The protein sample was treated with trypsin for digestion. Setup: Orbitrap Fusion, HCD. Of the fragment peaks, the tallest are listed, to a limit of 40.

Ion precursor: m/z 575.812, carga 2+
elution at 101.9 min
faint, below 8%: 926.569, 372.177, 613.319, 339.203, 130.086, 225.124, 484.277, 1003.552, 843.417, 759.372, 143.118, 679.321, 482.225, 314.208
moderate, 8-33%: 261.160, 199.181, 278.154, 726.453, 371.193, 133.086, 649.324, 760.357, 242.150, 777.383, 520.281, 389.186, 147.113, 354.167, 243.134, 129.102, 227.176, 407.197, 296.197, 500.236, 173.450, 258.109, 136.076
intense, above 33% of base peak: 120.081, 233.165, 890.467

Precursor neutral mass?
1149.609 Da; that is (m/z − 1.00728) times 2.

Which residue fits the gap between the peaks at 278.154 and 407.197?
The peaks are 129.043 apart, matching glutamate (E) with residue mass 129.043.

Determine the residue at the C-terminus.
The residue is lysine (K).

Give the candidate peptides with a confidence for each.
FLLQELEMK
Match confidence: very strong

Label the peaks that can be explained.
147.113 y1, 278.154 y2, 407.197 y3, 520.281 y4, 649.324 y5, 777.383 y6, 890.467 y7, 1003.552 y8, 261.160 b2, 129.102 y1-H2O, 130.086 y1-NH3, 389.186 y3-H2O, 759.372 y6-H2O, 760.357 y6-NH3, 233.165 a2, 199.181 int. LL-CO, 225.124 int. EL-H2O, 227.176 int. LL, 242.150 int. LQ, 243.134 int. EL, 258.109 int. QE, 354.167 int. ELE-H2O, 371.193 int. LQE, 372.177 int. ELE, 484.277 int. LLQE, 500.236 int. QELE, 120.081 imm. F